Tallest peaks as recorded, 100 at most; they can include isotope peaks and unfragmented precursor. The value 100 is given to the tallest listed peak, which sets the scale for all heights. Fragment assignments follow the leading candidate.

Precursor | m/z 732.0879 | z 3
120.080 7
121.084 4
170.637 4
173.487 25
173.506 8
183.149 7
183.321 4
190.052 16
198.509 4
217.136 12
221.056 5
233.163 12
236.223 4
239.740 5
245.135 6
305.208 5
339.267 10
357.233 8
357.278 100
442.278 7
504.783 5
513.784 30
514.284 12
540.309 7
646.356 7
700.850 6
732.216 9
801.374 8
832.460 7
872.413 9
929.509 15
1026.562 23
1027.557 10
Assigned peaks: [(646.356, "y6"), (832.460, "y8"), (929.509, "y9"), (1026.562, "y10"), (513.784, "y10++"), (504.783, "y10-H2O++"), (233.163, "a2"), (540.309, "int PLITD"), (120.080, "immonium F"), (514.284, "y10++ isotope"), (1027.557, "y10 isotope")]
Top hit: FLPLITDILAAPPSVGVDISR
Estimated probability: 60%

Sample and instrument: Organism: Mus musculus. Digestion was done with trypsin. Setup: Orbitrap Fusion Lumos, HCD.